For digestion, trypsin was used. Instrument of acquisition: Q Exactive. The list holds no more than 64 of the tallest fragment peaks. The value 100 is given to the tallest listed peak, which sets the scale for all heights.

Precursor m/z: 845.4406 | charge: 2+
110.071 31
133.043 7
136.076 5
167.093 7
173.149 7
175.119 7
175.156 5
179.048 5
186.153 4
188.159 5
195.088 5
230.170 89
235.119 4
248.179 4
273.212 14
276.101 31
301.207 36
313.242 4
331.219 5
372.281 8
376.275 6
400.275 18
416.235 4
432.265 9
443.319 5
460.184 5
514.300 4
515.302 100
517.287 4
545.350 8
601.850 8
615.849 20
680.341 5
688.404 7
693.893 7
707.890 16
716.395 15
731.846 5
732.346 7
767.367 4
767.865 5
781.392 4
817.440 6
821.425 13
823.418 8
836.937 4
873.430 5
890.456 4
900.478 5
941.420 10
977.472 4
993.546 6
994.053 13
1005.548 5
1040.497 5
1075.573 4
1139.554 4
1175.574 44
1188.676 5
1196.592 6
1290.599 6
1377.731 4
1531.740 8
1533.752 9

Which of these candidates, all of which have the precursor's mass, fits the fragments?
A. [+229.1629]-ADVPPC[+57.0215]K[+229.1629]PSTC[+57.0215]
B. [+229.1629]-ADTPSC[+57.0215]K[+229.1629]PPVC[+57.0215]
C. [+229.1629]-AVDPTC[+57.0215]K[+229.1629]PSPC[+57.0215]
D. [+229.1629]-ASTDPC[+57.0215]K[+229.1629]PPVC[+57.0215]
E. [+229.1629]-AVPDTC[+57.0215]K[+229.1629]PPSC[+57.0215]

C fits best. The counts of b and y ions that match are 6 for A, 4 for B, 13 for C, 2 for D and 9 for E.

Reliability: 0.99
Peaks accounted for:
133.043: Imm-C(cam)
179.048: y1+
230.170: cleaved tag
273.212: a1+
276.101: y2+
301.207: b1+
372.281: a2+
400.275: b2+
460.184: y4+
515.302: b3+
615.849: b7++
707.890: b9++
716.395: int. PTC[+57.0215]K[+229.1629]
817.440: y5+
873.430: b6+
900.478: int. PTC[+57.0215]K[+229.1629]PS
977.472: y6+
1175.574: y8+
1290.599: y9+